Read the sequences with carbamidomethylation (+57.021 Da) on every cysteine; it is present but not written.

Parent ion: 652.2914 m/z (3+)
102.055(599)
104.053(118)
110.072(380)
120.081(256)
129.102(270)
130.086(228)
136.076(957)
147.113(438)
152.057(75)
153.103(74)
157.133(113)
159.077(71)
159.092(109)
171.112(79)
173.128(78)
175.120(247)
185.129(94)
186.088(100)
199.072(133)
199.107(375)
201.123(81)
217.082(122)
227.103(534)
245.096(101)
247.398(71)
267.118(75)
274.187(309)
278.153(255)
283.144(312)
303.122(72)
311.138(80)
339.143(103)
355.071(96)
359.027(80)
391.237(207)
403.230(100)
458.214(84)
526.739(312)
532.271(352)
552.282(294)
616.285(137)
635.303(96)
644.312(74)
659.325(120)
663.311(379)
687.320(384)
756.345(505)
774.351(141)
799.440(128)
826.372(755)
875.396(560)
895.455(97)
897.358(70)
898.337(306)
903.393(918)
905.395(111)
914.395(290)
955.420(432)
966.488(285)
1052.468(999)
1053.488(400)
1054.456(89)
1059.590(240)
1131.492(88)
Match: RWDASASEPEYMEEVR
Confidence: 99%
Mods: none
Calculated monoisotopic mass: 1953.8527 Da
Error: -0.2 ppm
Source protein: Mitofusin-2 (MFN2, O95140)
Neutral mass: 1953.852 Da
Order not shown by the fragments: R1-D3, A4-S5
What each peak is:
- 1052.468: y8+
- 136.076: imm(Y)
- 903.393: b8+
- 826.372: y6+
- 102.055: imm(E)
- 875.396: a8+
- 227.103: int. EP
- 756.345: b7-H2O+
- 955.420: y7+
- 687.320: b6+
- 663.311: y5+
- 199.107: int. EP-CO
- 532.271: y4+
- 526.739: y8++
- 274.187: y2+
- 175.120: y1+
- 774.351: b7+
- 616.285: b5+
- 199.072: int. SE-H2O
- 217.082: int. SE
- 659.325: a6+
- 104.053: imm(M)
- 159.092: imm(W)
- 403.230: y3+
- 458.214: b3+
- 159.077: int. AS
Probable second peptide in the scan: NSHAEFLDIMK, charge 2, m/z 652.82; its peaks: y1+ 147.113, y2+ 278.153, b3+ 339.143, y3+ 391.237, y7+ 895.455, b8+ 914.395

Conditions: Material from Homo sapiens was analysed. Conditions of this sample: strain: MCF7; material: cell line. Fragmented using HCD.